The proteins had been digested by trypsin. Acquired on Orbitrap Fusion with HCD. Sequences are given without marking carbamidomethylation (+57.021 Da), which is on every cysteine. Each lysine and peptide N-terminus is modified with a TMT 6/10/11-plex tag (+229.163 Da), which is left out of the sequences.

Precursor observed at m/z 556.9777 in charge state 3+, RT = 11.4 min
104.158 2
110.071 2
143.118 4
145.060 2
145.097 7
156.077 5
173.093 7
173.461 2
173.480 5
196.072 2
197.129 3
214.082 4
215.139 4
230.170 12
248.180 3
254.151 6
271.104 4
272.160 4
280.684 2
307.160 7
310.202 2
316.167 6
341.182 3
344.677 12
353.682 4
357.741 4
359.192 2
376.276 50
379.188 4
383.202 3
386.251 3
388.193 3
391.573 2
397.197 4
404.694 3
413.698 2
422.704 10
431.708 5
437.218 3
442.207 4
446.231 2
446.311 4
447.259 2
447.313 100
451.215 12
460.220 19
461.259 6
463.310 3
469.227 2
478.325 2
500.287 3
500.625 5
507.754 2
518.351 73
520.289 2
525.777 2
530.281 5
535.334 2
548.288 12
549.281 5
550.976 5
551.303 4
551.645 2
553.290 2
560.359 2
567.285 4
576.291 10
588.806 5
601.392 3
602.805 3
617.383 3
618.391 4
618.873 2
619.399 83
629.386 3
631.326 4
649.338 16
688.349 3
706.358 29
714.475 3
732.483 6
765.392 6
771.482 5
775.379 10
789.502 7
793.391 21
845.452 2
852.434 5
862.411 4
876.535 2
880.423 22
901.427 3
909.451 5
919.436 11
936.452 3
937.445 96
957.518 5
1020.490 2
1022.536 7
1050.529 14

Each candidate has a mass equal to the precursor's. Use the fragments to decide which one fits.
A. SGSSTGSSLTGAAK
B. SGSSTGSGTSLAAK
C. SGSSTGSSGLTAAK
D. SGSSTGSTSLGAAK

C. For the b and y ions, the match counts are 11 for A, 9 for B, 16 for C and 9 for D.

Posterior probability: 0.99
Ion assignments: internal GS at 145.06, internal TA-28 at 145.10, internal TA at 173.09, internal LT-18 at 197.13, internal LT at 215.14, tag ion at 230.17, internal GLT-18 at 254.15, internal GLT at 272.16, y4^2 at 310.20, y5-18^2 at 357.74, internal SGLT at 359.19, y1 at 376.28, y6-18^2 at 386.25, y2 at 447.31, b3 at 461.26, y3 at 518.35, b4-18 at 530.28, b4 at 548.29, parent-18^3 at 550.98, parent-17^3 at 551.30, y4-18 at 601.39, y4 at 619.40, b5-18 at 631.33, b5 at 649.34, b6-18 at 688.35, b6 at 706.36, y5-18 at 714.48, y5 at 732.48, a7 at 765.39, b7-18 at 775.38, y6 at 789.50, b7 at 793.39, b8-18 at 862.41, y7 at 876.54, b8 at 880.42, a9 at 909.45, b9-18 at 919.44, b9 at 937.45, a10 at 1022.54, b10 at 1050.53